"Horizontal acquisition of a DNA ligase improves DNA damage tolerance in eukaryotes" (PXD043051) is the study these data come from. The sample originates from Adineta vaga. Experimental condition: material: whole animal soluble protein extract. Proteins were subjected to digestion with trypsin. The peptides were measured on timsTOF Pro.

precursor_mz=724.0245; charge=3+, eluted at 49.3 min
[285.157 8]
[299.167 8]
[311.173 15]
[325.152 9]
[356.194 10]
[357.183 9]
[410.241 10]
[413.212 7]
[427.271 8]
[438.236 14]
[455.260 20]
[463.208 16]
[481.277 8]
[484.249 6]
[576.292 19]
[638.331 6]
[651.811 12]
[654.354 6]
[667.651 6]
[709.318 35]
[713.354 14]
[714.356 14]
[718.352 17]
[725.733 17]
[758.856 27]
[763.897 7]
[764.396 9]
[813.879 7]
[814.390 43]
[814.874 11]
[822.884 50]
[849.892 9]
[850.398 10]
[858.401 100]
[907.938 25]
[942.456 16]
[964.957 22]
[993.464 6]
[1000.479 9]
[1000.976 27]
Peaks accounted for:
858.401 y14++
822.884 y13++
814.390 y6
709.318 y11++
758.856 y12++
907.938 y15++
964.957 y16++
455.260 b5
576.292 y4
718.352 precursor-NH3+++
942.456 y7
463.208 y3
438.236 b5-NH3
713.354 y5
651.811 y10++
850.398 y14-NH3++ isotope
356.194 b4
357.183 y5++
1000.479 y17++
849.892 y14-NH3++
285.157 internal-ANV
813.879 y13-H2O++
413.212 internal-NVAQ
654.354 b7
Peptide call: GIANVAQVDC(+57.02)TVQTHLC(+57.02)QR
Est. probability: 0.99
Alternatives: nothing close
Chemical formula: C88H148N30O30S2 | Calculated mass: 2169.0419 Da | Precursor error: +4.5 ppm | Bonds covered: 13 of 18 | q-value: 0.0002 | Observed mass: 2169.052 Da